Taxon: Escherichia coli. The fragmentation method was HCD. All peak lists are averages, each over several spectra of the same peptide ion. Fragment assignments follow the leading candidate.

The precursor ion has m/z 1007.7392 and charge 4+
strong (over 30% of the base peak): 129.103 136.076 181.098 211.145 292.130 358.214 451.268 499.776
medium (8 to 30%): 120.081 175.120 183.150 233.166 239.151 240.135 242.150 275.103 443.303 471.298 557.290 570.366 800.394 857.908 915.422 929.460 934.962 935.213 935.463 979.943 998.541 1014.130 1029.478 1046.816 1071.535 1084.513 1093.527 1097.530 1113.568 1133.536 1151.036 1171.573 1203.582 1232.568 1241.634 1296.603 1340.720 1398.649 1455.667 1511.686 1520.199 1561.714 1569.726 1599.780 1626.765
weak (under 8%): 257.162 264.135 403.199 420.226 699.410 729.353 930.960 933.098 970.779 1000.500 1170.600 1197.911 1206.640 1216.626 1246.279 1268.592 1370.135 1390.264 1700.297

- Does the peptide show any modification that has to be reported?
  No, there is none to report.

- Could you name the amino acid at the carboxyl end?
  R = arginine.

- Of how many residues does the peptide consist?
  Residues: 34.

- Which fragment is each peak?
  y1 175.120
y3 451.268
y7 998.541
y7(2+) 499.776
y8 1113.568
y8(2+) 557.290
y13 1599.780
y13(2+) 800.394
y14(2+) 857.908
y15(2+) 915.422
y16(2+) 979.943
y17(2+) 1029.478
y18(2+) 1093.527
y18(3+) 729.353
y19(2+) 1151.036
y20(2+) 1232.568
y22(2+) 1296.603
y23(2+) 1370.135
y24(2+) 1398.649
y25(3+) 970.779
y26(2+) 1520.199
y27(2+) 1569.726
y27(3+) 1046.816
y28(3+) 1084.513
y29(3+) 1133.536
y31(3+) 1203.582
y32(3+) 1246.279
y32(4+) 934.962
b2 292.130
b3 420.226
y26-NH3(2+) 1511.686
b2-NH3 275.103
b3-NH3 403.199
a2 264.135
internal PL-CO 183.150
internal PL 211.145
internal QK 257.162
internal PLF 358.214
internal PLFI 471.298
internal PLFIV 570.366
internal PLFIVE 699.410
imm(F) 120.081
imm(Y) 136.076
y32(4+) 13C 935.213
y32(4+) 13C2 935.463

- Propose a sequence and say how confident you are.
  YQKPLFIVENGFGAYDKVEDDGSINDDYRIDYLR (confidence 99%)